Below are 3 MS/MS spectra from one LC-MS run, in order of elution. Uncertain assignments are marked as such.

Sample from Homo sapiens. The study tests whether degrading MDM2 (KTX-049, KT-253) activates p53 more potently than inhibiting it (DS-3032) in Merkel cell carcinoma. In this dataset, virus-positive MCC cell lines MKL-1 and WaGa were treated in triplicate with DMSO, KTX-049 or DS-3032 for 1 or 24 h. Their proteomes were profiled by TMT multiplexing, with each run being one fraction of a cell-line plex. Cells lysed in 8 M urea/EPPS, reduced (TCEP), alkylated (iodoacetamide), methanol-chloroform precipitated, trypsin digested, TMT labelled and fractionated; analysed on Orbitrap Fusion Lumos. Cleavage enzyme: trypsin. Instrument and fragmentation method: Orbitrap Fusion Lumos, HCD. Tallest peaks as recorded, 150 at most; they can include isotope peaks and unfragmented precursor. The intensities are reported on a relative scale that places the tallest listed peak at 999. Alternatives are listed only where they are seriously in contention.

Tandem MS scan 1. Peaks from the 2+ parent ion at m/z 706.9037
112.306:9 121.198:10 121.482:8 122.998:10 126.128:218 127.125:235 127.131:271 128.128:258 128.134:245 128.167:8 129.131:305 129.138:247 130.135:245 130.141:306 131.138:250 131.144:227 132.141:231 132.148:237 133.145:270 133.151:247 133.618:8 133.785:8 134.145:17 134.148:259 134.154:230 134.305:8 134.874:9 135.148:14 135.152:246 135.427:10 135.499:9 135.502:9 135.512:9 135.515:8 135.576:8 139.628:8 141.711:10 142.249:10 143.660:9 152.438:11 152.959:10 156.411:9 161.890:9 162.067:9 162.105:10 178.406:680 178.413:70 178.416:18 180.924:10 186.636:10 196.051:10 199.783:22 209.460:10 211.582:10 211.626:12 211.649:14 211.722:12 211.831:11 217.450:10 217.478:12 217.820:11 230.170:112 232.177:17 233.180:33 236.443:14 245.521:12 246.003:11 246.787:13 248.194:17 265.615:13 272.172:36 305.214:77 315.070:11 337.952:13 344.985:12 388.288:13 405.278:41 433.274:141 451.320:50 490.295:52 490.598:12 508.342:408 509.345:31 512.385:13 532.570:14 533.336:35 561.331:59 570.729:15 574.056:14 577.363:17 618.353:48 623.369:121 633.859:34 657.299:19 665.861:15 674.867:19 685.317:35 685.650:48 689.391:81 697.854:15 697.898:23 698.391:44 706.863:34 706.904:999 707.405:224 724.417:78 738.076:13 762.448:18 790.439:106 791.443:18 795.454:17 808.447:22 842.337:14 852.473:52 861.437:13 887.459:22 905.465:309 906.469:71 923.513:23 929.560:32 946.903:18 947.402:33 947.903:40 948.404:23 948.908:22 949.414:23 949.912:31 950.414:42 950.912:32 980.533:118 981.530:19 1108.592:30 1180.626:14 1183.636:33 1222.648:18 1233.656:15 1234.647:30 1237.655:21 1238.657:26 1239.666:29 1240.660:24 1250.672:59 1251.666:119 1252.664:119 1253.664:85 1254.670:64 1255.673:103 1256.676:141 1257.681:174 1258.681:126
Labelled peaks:
y1	451.320
y2	508.342
y3	623.369
y4	724.417
y5	795.454
y6	852.473
y7	923.513
y8	980.533
b1	433.274
b2	490.295
b3	561.331
b4	618.353
b5	689.391
b6	790.439
b7	905.465
b7-H2O	887.459
a1	405.278
a3	533.336
a6	762.448
p-H2O 2+	697.898
p-NH3 2+	698.391
p 2+	706.904
tag ion	305.214
reporter	126.128
reporter	127.125
reporter	127.131
reporter	128.128
reporter	128.134
reporter	129.131
reporter	129.138
reporter	130.135
reporter	130.141
reporter	131.138
reporter	131.144
reporter	132.141
reporter	132.148
reporter	133.145
reporter	133.151
reporter	134.145
reporter	134.148
reporter	134.154
reporter	135.148
reporter	135.152
y2 iso1	509.345
p 2+ iso1	707.405
b6 iso1	791.443
b7 iso1	906.469
y8 iso1	981.530
Matches:
1. (tmtpro)-QGAGATN(deam)GK(tmtpro): 99%
Precursor error: +0.9 ppm; Taxon: Homo sapiens

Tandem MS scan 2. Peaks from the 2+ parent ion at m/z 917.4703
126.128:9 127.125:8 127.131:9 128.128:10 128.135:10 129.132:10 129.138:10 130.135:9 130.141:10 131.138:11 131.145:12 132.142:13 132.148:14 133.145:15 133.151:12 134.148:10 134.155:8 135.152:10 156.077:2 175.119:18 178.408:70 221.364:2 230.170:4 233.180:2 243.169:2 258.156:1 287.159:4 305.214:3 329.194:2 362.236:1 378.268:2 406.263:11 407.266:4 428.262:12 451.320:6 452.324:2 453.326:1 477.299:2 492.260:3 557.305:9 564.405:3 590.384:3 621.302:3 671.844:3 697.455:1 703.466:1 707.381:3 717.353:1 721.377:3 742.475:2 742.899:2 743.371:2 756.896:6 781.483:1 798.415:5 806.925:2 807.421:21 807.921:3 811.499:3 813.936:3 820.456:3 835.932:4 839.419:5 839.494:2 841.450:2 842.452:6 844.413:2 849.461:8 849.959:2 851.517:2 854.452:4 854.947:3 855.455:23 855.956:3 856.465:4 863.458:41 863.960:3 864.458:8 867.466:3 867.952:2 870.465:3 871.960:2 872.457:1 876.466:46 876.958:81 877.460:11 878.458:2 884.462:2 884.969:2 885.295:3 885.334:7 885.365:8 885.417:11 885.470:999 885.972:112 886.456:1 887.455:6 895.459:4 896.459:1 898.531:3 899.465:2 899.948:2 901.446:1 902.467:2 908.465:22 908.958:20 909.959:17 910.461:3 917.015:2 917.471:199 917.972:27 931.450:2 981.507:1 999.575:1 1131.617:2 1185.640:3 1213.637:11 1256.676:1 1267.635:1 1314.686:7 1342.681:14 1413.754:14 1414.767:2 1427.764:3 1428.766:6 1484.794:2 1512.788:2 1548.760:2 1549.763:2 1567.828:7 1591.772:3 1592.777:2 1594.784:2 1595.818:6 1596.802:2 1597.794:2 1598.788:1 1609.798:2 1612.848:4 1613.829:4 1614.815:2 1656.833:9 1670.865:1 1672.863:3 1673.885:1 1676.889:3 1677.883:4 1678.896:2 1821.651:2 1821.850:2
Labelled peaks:
y1	175.119
y4	492.260
y5	621.302
b1	406.263
b2	477.299
b3	590.384
b4	703.466
b9	1213.637
b10	1342.681
b12	1512.788
y2-CH4SO	258.156
y3-CH4SO	329.194
y4-CH4SO	428.262
y5-CH4SO	557.305
b13-CH4SO	1595.818
a1	378.268
a9	1185.640
a10	1314.686
a12	1484.794
p-CH4SO 2+	885.470
p-H2O 2+	908.465
p 2+	917.471
tag ion	305.214
reporter	126.128
reporter	127.125
reporter	127.131
reporter	128.128
reporter	128.135
reporter	129.132
reporter	129.138
reporter	130.135
reporter	130.141
reporter	131.138
reporter	131.145
reporter	132.142
reporter	132.148
reporter	133.145
reporter	133.151
reporter	134.148
reporter	134.155
reporter	135.152
b1 iso1	407.266
p-CH4SO 2+ iso1	885.972
p 2+ iso1	917.972
Matches:
1. (tmtpro)-TALINSTGEEVAM(ox)R with a sodium ion in place of a proton (+21.982 Da); the site is not settled: 40%

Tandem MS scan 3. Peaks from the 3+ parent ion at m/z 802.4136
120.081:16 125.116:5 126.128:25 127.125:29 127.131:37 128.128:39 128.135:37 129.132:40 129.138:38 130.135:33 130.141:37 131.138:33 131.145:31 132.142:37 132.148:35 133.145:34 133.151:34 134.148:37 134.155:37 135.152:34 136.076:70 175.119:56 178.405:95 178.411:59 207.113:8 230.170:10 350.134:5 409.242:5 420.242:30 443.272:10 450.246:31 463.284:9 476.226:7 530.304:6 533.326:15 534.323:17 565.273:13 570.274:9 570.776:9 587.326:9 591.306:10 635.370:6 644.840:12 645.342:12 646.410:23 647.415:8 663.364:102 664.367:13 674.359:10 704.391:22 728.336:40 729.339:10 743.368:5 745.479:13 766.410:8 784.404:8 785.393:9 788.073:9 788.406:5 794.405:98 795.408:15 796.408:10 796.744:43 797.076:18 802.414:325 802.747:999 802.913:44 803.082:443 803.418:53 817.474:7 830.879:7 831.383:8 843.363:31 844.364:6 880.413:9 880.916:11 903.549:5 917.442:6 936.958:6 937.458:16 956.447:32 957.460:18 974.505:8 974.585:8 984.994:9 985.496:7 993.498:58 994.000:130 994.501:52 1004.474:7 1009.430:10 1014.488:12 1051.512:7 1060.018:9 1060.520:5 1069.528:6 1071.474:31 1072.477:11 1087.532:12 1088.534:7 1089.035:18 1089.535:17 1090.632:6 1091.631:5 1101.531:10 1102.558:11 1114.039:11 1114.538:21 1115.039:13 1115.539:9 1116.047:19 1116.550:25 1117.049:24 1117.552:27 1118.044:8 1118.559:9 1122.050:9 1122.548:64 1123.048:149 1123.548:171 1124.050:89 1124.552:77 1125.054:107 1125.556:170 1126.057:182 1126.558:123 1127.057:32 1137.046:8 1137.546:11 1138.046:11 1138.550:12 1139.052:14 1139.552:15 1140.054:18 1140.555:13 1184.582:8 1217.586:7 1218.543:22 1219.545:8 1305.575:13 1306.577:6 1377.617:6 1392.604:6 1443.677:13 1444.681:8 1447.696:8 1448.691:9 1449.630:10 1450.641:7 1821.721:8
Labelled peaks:
y1	175.119
y6	530.304
y7	587.326
y8	674.359
y10	917.442
y11	1004.474
y17 2+	830.879
y18 2+	880.413
y19 2+	936.958
y20 2+	993.498
b1	420.242
b2	533.326
b3	646.410
b4	745.479
b6	903.549
b7	974.585
y9-H2O	784.404
y9-NH3	785.393
y20-NH3 2+	984.994
p-NH3 3+	796.744
p 3+	802.414
Imm-Y	136.076
reporter	126.128
reporter	127.125
reporter	127.131
reporter	128.128
reporter	128.135
reporter	129.132
reporter	129.138
reporter	130.135
reporter	130.141
reporter	131.138
reporter	131.145
reporter	132.142
reporter	132.148
reporter	133.145
reporter	133.151
reporter	134.148
reporter	134.155
reporter	135.152
b3 iso1	647.415
p-NH3 3+ iso1	797.076
y17 2+ iso1	831.383
y18 2+ iso1	880.916
y20-NH3 2+ iso1	985.496
y20 2+ iso1	994.000
y20 2+ iso2	994.501
Matches:
1. (tmtpro)-DLLVTGAYEISDQSGGAGGLR with a sodium ion in place of a proton (+21.982 Da) (unlocalised): 90%
Taxon: Homo sapiens